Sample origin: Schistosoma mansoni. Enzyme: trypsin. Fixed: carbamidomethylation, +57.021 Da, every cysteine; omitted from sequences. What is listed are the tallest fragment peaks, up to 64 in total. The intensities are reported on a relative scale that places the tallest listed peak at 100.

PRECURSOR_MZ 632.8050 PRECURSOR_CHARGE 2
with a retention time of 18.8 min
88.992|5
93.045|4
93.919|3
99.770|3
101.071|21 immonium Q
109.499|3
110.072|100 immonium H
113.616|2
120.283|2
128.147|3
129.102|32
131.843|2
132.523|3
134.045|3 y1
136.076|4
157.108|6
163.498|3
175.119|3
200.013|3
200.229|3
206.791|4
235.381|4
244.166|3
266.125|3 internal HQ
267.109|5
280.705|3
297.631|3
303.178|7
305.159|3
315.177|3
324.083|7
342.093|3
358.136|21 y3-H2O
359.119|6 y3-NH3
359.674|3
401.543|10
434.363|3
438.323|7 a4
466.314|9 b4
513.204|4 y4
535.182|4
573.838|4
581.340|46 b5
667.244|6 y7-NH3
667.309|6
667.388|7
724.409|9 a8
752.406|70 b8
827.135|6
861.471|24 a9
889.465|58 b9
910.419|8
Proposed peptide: RPLVN[Deamidated]GGGHQND [moderate, 65%]
Observed mass: 1263.595 Da